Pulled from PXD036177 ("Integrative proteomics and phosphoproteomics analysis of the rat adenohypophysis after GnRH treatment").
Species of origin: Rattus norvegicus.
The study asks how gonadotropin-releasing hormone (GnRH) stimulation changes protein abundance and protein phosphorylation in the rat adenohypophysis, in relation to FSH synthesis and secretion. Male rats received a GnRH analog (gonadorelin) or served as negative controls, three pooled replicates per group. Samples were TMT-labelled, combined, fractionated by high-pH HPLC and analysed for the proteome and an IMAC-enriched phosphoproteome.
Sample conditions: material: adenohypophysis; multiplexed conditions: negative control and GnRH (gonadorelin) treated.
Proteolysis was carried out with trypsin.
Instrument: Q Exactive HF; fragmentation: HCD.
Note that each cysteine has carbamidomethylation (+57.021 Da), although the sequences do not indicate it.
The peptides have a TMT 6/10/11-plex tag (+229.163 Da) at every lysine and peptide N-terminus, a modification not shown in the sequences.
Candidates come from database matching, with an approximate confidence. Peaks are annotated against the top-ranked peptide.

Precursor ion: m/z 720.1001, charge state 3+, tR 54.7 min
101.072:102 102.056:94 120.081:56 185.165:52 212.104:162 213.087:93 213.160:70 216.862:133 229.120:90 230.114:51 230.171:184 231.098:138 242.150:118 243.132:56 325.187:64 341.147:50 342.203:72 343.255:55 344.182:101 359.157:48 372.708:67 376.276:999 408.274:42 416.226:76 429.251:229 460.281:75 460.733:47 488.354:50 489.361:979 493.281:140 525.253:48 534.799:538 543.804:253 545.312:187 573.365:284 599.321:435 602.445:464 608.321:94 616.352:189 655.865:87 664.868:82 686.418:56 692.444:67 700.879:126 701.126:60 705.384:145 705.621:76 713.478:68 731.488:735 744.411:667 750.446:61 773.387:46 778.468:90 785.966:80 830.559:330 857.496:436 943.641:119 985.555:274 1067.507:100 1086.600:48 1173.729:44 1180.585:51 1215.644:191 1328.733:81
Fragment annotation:
Imm-Q	101.07
Imm-E	102.06
internal LV-28	185.17
internal QT-18	212.10
internal TE-18	213.09
internal LV	213.16
internal VE	229.12
internal QT	230.11
intact tag	230.17
internal TE	231.10
internal QL	242.15
internal QTE-18	341.15
internal ELV	342.20
b_1	343.26
internal TEL	344.18
internal QTE	359.16
y_1	376.28
y_2	489.36
b_3	545.31
b_4-17	599.32
y_3	602.45
b_4	616.35
y_4-18	713.48
y_4	731.49
b_5	744.41
y_5	830.56
b_6	857.50
y_6	943.64
b_7	985.56
b_8	1086.60
y_8	1173.73
b_9	1215.64
b_10	1328.73
Possible sequences:
* ISN(deam)AQLQTELVEILK | very strong
Molecular formula: C91[13C]8H170N20[15N]2O30 | Error: +5.7 ppm | Matched intensity: 70% | Backbone bonds with an ion: 13 of 14 | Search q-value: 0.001 | Protein: Cullin-5 (Cul5, Q9JJ31) | Location: 729-743 | Protein's organism: Rattus norvegicus